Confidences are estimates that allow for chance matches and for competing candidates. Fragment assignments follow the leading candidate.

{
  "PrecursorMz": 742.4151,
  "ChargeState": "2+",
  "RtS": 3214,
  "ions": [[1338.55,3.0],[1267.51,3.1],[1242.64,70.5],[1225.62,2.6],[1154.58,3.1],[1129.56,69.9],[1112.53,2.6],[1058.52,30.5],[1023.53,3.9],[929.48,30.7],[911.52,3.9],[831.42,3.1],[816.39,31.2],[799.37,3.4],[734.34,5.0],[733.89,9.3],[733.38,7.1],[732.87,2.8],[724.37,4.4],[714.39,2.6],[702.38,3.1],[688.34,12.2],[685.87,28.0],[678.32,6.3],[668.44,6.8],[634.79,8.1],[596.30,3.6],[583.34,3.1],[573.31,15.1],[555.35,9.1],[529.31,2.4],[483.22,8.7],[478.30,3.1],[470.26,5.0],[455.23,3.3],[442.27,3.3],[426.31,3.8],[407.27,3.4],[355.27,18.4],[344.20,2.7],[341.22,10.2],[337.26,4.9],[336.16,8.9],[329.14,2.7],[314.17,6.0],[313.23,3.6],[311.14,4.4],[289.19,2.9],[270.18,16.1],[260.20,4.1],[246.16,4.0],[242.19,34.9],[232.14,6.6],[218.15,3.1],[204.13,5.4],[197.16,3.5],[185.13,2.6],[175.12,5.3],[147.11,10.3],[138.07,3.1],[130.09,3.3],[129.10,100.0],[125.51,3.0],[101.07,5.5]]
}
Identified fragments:
175.12 → y1
232.14 → y2
573.31 → y5
688.34 → y6
816.39 → y7
929.48 → y8
1058.52 → y9
1129.56 → y10
1242.64 → y11
685.87 → y12^2
242.19 → b2
355.27 → b3
426.31 → b4
555.35 → b5
668.44 → b6
911.52 → b8
336.16 → y6-17^2
799.37 → y7-17
1112.53 → y10-17
1225.62 → y11-17
337.26 → b3-18
185.13 → IA internal
313.23 → KIA internal
314.17 → IAE internal
442.27 → KIAE internal
101.07 → immonium Q
Peptide matches: {"IKIAEIQDNNIGR": 0.99}
Precursor mass error: +0.1 ppm
Bonds covered: 10 of 12
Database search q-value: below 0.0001
Organism: Bacteroides intestinalis
Stretches of unproven order: N9-I11

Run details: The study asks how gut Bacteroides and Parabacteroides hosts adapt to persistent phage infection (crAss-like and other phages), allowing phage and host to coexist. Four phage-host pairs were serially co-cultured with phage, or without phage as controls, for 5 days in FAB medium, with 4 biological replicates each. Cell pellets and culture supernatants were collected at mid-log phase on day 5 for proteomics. The proteins had been digested by trypsin. Tandem mass spectra were obtained on Orbitrap Exploris 480 by means of HCD fragmentation.